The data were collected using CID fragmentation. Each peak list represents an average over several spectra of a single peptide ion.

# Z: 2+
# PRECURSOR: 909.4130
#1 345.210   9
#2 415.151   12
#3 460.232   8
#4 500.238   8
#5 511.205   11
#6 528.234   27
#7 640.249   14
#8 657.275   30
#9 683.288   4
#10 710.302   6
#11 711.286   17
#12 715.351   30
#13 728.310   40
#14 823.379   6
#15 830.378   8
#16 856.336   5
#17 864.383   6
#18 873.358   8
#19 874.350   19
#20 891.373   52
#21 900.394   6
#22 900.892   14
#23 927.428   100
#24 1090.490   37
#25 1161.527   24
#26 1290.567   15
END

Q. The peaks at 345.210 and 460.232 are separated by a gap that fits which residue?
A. Gap 115.022: aspartate (D), residue mass 115.027.

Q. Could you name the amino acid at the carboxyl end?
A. Lysine, symbol K.

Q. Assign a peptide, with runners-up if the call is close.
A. GDQNLEAYPDPSADPTK 99%

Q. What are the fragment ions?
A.
927.428: y9
891.373: b8
728.310: b7
1090.490: y10
657.275: b6
715.351: y7
528.234: b5
1161.527: y11
874.350: b8-NH3
711.286: b7-NH3
1290.567: y12
900.892: parent-NH3++
640.249: b6-NH3
415.151: b4
511.205: b5-NH3
345.210: y3
500.238: a5
460.232: y4
830.378: y8
873.358: b8-H2O
900.394: parent-H2O++
710.302: b7-H2O
823.379: y15++